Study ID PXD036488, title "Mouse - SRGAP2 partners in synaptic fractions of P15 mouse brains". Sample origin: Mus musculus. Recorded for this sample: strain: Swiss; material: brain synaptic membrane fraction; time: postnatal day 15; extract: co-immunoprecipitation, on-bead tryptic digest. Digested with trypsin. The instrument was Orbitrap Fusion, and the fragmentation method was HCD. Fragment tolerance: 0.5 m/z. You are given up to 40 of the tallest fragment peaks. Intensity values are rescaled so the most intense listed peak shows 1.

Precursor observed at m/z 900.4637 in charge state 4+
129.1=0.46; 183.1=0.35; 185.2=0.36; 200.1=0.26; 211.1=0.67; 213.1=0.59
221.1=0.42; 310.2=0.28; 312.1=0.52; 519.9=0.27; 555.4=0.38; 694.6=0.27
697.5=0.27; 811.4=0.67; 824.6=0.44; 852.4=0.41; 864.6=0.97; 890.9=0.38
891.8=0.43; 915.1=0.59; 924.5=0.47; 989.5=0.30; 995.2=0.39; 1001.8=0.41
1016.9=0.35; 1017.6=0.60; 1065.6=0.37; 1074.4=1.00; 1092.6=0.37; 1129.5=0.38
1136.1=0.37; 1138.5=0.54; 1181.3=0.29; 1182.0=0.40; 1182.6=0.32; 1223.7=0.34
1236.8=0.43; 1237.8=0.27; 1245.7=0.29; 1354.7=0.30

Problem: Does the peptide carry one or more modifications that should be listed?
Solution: Negative.

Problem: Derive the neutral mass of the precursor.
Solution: First m/z − 1.00728, then × 4: 3597.826 Da.

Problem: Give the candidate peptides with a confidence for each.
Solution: VLVKEGANINAQSQNGFTPLYMAAQENHIDVVK (99%)

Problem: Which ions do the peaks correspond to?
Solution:
  129.1 y1-H2O
  185.2 a2
  213.1 b2
  312.1 b3
  519.9 b10^2
  555.4 b11^2 or y5-H2O
  697.5 b7
  811.4 b8
  824.6 y7
  864.6 y15^2
  915.1 y16^2
  924.5 b9
  1016.9 y18^2
  1074.4 y19^2
  1138.5 y20^2
  1182.0 y21^2
  1223.7 y11
  1245.7 y22^2
  1354.7 y12

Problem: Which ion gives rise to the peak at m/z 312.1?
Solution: Identity of m/z 312.1: b3 - the first 3 residues (VLV), charge 1+.

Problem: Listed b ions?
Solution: b2, b3, b7, b8, b9 and b10.

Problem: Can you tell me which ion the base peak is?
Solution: m/z 1074.4 is y19^2: the last 19 residues (NGFTPLYMAAQENHIDVVK), charge 2+.

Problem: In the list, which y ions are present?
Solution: y7, y11, y12, y15, y16, y18, y19, y20, y21 and y22.